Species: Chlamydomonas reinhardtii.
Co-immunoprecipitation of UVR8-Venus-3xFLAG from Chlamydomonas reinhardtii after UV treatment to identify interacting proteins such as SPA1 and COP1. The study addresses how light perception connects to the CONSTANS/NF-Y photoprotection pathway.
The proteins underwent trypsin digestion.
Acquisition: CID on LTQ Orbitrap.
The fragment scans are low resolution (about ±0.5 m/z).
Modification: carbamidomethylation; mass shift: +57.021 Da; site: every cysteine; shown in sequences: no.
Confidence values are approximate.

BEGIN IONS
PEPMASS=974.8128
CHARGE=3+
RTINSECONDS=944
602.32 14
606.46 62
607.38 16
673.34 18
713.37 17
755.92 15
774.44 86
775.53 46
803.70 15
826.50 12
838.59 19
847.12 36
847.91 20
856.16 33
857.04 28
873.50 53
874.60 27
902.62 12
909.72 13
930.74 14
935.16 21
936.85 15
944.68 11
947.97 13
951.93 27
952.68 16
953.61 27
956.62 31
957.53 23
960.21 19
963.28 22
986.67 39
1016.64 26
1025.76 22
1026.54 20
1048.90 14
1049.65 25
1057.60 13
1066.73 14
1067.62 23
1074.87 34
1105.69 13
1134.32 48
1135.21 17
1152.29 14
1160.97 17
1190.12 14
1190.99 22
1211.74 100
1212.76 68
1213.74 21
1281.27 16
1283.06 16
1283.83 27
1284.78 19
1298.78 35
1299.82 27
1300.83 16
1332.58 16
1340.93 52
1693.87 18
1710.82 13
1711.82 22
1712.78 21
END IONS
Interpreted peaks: 602.32 [y5], 673.34 [y6], 774.44 [y7], 873.50 [y8], 986.67 [y9], 1211.74 [y11], 606.46 [y11^2], 1298.78 [y12], 951.93 [y17^2], 1105.69 [y20^2], 1134.32 [y21^2], 1190.99 [y22^2], 1283.06 [y24^2], 936.85 [y26^3], 755.92 [b14^2], 1710.82 [b16], 1074.87 [b20^2], 1281.27 [b24^2], 847.12 [b16-H2O^2], 856.16 [b16^2 or y24^3], 775.53 [y7 isotope], 874.60 [y8 isotope], 1212.76 [y11 isotope], 1299.82 [y12 isotope]
Rank 1: NQNGQLGLGHTN(+0.98)DCLSPQLVTALQGER selected as M+1 [40%]; alternatively NQN(+0.98)GQLGLGHTNDCLSPQLVTALQGER selected as M+1 [35%]; alternatively N(+0.98)QNGQLGLGHTNDCLSPQLVTALQGER selected as M+1 [10%]
Measured neutral mass: 2921.417 Da (M+1 peak)